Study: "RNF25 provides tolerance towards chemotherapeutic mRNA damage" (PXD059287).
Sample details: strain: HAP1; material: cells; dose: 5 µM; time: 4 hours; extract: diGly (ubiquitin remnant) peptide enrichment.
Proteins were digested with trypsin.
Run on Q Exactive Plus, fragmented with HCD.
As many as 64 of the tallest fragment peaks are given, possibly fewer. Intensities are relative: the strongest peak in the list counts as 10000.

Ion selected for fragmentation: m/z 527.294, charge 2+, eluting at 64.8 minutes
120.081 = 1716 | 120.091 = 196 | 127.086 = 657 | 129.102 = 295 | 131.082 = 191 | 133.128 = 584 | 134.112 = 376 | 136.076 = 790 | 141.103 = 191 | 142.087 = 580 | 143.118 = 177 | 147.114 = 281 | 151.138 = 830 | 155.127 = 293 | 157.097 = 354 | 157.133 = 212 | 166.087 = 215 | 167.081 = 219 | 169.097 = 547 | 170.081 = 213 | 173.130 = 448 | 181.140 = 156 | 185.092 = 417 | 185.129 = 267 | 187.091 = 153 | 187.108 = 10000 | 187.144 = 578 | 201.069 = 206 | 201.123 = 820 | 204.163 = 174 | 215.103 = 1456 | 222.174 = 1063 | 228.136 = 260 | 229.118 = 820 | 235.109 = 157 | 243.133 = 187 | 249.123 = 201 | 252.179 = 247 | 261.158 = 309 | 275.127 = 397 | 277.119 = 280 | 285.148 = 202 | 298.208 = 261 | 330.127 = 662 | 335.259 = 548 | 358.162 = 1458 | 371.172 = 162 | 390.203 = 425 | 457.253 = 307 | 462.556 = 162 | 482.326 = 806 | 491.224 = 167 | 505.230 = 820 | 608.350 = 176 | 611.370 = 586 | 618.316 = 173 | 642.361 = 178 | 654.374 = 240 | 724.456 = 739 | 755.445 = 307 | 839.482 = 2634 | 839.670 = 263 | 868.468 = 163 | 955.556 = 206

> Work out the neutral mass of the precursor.
The m/z less the proton mass (1.00728), all multiplied by 2, is 1052.573 Da.

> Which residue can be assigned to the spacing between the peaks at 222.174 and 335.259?
Between the peaks lies a gap of 113.085, matching leucine or isoleucine (L/I), for which the residue mass is 113.084.

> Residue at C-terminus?
K, that is, lysine.

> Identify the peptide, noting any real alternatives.
DVDLEFLAK[Label:2H(4)]
Confidence: almost certain, 99%

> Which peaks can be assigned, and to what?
{"120.081": "imm F", "133.128": "y1-18", "134.112": "y1-17", "151.138": "y1", "157.133": "internal-LA-28", "185.129": "internal-LA", "187.108": "a2", "201.123": "internal-DL-28", "204.163": "y2-18", "215.103": "b2", "222.174": "y2", "229.118": "internal-DL", "243.133": "internal-LE", "249.123": "internal-EF-28", "261.158": "internal-FL", "277.119": "internal-EF", "330.127": "b3", "335.259": "y3", "358.162": "internal-DLE", "390.203": "internal-LEF", "482.326": "y4", "505.230": "internal-DLEF", "611.370": "y5", "724.456": "y6", "839.482": "y7"}

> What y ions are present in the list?
y1, y2, y3, y4, y5, y6 and y7.

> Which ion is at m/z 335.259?
The peak at m/z 335.259 is assigned to y3, which represents the last 3 residues (LAK), charge 1+.

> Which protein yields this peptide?
Transitional endoplasmic reticulum ATPase (VCP, P55072), residues 669 to 677.

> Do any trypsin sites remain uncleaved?
None were missed.